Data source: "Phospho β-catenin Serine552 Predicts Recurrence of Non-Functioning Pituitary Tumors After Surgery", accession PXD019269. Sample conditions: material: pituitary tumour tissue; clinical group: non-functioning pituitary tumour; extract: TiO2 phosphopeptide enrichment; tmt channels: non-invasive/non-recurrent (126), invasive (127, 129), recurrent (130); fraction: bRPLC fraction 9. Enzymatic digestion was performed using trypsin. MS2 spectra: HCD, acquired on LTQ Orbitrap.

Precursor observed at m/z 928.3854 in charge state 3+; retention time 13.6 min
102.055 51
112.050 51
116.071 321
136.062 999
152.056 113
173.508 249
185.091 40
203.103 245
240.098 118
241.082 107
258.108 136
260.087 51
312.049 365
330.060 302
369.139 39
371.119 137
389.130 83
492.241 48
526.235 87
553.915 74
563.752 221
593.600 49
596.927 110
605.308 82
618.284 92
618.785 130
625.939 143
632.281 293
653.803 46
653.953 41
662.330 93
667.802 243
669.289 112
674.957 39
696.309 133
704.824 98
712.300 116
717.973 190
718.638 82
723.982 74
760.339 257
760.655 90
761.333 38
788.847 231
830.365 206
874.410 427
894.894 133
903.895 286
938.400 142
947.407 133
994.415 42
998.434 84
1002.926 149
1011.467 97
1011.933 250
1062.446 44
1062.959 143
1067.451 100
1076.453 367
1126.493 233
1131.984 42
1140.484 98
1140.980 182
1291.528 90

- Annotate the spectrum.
  E immonium 102.06, y1 116.07, y2-H2O 185.09, y2 203.10, EQ-H2O internal 240.10, EQ internal 258.11, GDS internal 260.09, EGDS internal 389.13, b10^2 563.75, b5 605.31, b11^2 632.28, b6 662.33, b12^2 667.80, b13^2 696.31, b14^2 760.34, b15^2 788.85, b16-H2O^2 830.37, b8 874.41, b17-H2O^2 894.89, b17^2 903.90, b18-H2O^2 938.40, b18^2 947.41, b19-H2O^2 1002.93, b9 1011.47, b19^2 1011.93, b20-H2O^2 1067.45, b20^2 1076.45, b10 1126.49, b21^2 1140.48, b21^2 isotope 1140.98

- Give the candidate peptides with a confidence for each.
  (+229.16)-GSSGSGPDHDHAGQGTESEEQEGDSP (0.99)

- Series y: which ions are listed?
  y1 and y2.

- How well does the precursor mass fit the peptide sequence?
  Taking 928.3869 as the calculated m/z, the error equals -1.6 ppm.